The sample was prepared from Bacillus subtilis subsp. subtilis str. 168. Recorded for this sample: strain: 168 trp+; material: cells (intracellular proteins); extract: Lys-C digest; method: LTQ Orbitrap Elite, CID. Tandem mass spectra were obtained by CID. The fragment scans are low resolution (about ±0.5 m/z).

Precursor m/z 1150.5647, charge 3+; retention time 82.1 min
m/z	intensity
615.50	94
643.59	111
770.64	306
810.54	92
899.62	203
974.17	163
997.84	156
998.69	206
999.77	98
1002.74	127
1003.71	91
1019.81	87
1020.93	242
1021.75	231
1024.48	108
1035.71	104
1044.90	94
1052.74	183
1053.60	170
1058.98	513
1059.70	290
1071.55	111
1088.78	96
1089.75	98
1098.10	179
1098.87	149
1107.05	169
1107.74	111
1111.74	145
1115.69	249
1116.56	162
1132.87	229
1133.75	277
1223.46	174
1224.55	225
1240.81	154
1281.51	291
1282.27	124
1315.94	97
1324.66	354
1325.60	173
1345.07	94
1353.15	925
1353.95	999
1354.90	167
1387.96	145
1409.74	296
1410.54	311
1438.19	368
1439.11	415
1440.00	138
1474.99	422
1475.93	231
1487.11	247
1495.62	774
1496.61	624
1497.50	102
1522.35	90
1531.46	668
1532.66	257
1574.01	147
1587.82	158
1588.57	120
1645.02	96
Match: YLLANGLGSDTDIAVQDDIEEEESLDIVRQ[Deamidated]K (confidence 0.50); else YLLANGLGSDTDIAVQ[Deamidated]DDIEEEESLDIVRQK (confidence 0.30)
These differ only in where the modification sits.
Observed mass: 3448.672 Da
Peak labels (top candidate):
* 974.17 = y16++
* 1020.93 = y28+++
* 1052.74 = b20++
* 1058.98 = y18++
* 1071.55 = y9-NH3+
* 1088.78 = y9+
* 1115.69 = y19++
* 1223.46 = y21++
* 1281.51 = y22++
* 1324.66 = y23++
* 1353.15 = y24++
* 1409.74 = y25++
* 1438.19 = y26++
* 1495.62 = y27++